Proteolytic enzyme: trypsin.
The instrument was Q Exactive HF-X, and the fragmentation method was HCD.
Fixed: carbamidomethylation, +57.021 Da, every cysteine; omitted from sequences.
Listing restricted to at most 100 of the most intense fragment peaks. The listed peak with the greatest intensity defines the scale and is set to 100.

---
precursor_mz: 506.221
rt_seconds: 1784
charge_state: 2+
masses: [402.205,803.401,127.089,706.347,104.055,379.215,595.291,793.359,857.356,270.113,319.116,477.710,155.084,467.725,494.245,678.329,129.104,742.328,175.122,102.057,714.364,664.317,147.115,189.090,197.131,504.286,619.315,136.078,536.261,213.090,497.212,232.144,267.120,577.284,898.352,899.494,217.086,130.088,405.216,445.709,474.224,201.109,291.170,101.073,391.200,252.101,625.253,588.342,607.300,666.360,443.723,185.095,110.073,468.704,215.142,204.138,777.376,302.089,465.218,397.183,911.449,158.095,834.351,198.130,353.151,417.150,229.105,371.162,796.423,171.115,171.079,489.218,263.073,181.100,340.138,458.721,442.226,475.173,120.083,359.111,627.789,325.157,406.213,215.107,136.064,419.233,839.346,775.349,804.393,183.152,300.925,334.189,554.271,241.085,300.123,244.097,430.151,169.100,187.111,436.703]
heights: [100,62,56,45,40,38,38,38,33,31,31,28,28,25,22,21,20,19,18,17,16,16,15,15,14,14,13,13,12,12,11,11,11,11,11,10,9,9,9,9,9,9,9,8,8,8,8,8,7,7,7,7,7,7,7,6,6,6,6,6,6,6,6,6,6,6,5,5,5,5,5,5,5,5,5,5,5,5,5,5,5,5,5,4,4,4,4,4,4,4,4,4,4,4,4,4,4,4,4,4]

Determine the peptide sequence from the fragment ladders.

The neutral mass calculated from the precursor m/z 506.221 and charge 2+ is 1010.427 Da.

y series, read from the C-terminus, beginning at water plus a proton (19.018):
y1 175.122: +156.104 = R
y2 232.144: +57.022 = G
y3 379.215: +147.071 = F
y4 494.245: +115.030 = D
y5 595.291: +101.046 = T
y6 742.328: +147.037 = M(+15.99)
y7 857.356: +115.028 = D
From the last y ion up to MH+: 154.08 = a mass that would fit G + P

Beginning at a proton (1.007), read the b ions from the N-terminus:
b2 155.084: +154.077 = a mass that would fit G + P
b3 270.113: +115.029 = D
b4 417.150: +147.037 = M(+15.99)

The steps fix [gap 154.077]DM(+15.99)TDFGR, where a mass stands for residues that they leave open.

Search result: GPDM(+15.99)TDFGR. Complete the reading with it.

Gap 154.077 -> GP (154.074)
The peptide's calculated mass is 1010.413 Da.

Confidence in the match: 99%
Annotated peaks: 127.09 a_2, 104.06 Imm-M, 379.22 y_3, 595.29 y_5, 793.36 y_7-CH4SO, 857.36 y_7, 270.11 b_3, 477.71 y_8^2+, 155.08 b_2, 494.25 y_4, 678.33 y_6-CH4SO, 742.33 y_6, 175.12 y_1, 497.21 prec-H2O^2+, 232.14 y_2, 577.28 y_5-H2O, 445.71 y_8-CH4SO^2+, 474.22 prec-CH4SO^2+, 252.10 b_3-H2O, 468.70 y_8-H2O^2+, 158.10 y_1-NH3, 353.15 b_4-CH4SO, 417.15 b_4, 120.08 Imm-F, 839.35 y_7-H2O